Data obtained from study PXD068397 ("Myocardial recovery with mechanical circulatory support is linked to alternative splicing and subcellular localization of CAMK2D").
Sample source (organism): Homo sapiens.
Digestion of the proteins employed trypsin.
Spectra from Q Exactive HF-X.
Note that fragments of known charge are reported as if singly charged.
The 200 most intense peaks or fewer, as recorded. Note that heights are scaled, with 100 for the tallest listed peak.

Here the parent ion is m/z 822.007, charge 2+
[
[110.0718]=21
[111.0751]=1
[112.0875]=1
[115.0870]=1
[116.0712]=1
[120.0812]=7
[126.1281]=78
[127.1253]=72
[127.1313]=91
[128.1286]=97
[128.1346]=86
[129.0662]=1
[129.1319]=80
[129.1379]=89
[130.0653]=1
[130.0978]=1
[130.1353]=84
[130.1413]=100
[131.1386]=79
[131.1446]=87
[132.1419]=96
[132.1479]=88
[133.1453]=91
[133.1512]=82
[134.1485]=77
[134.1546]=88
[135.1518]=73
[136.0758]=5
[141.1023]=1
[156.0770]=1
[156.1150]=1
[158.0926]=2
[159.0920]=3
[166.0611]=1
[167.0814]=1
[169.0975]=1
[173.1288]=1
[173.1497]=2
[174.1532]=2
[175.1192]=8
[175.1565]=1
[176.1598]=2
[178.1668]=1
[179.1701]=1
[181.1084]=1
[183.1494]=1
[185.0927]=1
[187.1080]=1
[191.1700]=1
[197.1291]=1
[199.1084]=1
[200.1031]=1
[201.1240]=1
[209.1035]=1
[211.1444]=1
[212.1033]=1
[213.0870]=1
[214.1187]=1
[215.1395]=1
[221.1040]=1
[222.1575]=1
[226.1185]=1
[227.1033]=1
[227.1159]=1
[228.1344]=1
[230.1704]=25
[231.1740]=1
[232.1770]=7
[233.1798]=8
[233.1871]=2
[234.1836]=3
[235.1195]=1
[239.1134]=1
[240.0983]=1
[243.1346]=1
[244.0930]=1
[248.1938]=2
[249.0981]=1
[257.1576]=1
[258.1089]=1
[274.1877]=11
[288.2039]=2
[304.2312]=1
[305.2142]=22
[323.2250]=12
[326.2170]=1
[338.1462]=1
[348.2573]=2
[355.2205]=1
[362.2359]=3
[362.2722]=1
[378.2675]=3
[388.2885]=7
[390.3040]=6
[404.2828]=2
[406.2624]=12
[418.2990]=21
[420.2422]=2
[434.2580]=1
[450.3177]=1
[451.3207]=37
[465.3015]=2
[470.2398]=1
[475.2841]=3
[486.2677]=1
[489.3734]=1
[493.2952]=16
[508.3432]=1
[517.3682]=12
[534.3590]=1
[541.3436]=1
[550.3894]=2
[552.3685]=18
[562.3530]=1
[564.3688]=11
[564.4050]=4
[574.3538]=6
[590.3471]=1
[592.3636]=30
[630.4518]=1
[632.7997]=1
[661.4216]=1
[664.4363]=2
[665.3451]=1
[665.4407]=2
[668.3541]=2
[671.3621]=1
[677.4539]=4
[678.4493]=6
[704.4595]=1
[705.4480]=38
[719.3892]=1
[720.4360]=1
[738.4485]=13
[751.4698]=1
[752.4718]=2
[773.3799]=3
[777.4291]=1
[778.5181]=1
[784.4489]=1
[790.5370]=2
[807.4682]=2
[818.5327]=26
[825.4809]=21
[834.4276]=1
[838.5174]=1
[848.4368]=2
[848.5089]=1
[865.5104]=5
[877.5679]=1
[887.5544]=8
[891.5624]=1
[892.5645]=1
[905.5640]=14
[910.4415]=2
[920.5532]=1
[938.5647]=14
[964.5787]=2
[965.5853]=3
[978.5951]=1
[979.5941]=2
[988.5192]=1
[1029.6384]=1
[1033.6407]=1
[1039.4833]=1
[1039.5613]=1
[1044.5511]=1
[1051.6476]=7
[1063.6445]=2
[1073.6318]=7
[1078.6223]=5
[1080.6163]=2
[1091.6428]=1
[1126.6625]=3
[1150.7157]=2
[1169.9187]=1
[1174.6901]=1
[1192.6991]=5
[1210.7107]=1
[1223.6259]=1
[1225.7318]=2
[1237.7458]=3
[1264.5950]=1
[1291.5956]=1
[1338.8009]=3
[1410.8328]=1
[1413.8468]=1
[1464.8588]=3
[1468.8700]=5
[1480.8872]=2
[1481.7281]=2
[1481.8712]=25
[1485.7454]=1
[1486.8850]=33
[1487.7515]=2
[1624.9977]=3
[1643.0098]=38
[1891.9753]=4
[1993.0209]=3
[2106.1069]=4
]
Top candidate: (tmtpro)-TSVILSWTK(tmtpro) (prob. 99%)
Modified residues: a TMTpro tag on the N-terminus and a TMTpro tag on K9
Molecular formula: C64[13C]14H129N13[15N]4O20
Protein's organism: Homo sapiens
Observed mass: 1641.999 Da
Peaks accounted for: 130.1413 is tag reporter, 128.1286 is tag reporter, 132.1419 is tag reporter, 127.1313 is tag reporter, 133.1453 is tag reporter, 129.1379 is tag reporter, 132.1479 is tag reporter, 134.1546 is tag reporter, 131.1446 is tag reporter, 128.1346 is tag reporter, 130.1353 is tag reporter, 133.1512 is tag reporter, 129.1319 is tag reporter, 131.1386 is tag reporter, 126.1281 is tag reporter, 134.1485 is tag reporter, 135.1518 is tag reporter, 127.1253 is tag reporter, 1643.0098 is parent, 705.4480 is b4, 451.3207 is y1, 592.3636 is b3, 818.5327 is b5, 305.2142 is whole tag, 825.4809 is y4, 552.3685 is y2, 493.2952 is b2, 905.5640 is b6, 938.5647 is y5, 738.4485 is y3, 406.2624 is b1, 564.3688 is a3, 887.5544 is b6-H2O, 1051.6476 is y6, 1073.6318 is b7-H2O, 574.3538 is b3-H2O, 1192.6991 is b8, 677.4539 is a4, 378.2675 is a1, 475.2841 is b2-H2O, 159.0920 is imm. W, 1237.7458 is y8, 1063.6445 is a7, 790.5370 is a5, 465.3015 is a2, 1150.7157 is y7, 807.4682 is y4-H2O, 1091.6428 is b7, 877.5679 is a6, 534.3590 is y2-H2O, 720.4360 is y3-H2O, 187.1080 is int. SV, 920.5532 is y5-H2O, 1174.6901 is b8-H2O, 201.1240 is int. LS, 169.0975 is int. SV-H2O, 173.1288 is int. LS-CO, 1033.6407 is y6-H2O